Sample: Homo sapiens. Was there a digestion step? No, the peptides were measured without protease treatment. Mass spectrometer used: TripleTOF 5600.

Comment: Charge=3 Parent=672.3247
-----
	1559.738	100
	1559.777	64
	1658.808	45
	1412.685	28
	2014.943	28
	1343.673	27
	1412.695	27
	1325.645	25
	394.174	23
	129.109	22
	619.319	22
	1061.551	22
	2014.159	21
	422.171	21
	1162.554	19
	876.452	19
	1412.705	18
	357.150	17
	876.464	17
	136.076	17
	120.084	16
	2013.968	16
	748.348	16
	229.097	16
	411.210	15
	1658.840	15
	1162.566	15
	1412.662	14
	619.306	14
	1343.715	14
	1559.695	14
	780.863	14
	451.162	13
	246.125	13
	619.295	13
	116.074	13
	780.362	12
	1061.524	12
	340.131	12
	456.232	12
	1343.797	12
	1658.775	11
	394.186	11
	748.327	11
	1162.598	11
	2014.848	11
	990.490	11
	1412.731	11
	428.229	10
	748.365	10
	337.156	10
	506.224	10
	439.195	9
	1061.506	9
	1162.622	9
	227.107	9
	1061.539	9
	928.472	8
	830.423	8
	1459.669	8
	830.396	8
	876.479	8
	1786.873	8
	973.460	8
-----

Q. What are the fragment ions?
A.
136.076,immonium Y
229.097,b3
340.131,b4-17
357.150,b4
428.229,a5
439.195,b5-17
456.232,b5
506.224,y4
619.306,y5
748.348,y6
780.362,y13(2+)
780.863,y13(2+) iso1
876.452,y7
973.460,y8-17
990.490,y8
1061.524,y9
1162.566,y10
1325.645,y11
1412.662,y12
1559.738,y13
1658.808,y14
1786.873,y15
2014.943,precursor

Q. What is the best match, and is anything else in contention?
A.
#1 GGNQVFSYTANKEIRTDD, almost certain, 99%

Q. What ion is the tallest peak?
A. mz=1559.738; ion=y13; description=the last 13 residues (FSYTANKEIRTDD), charge 1+

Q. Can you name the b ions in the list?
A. b3, b4 and b5.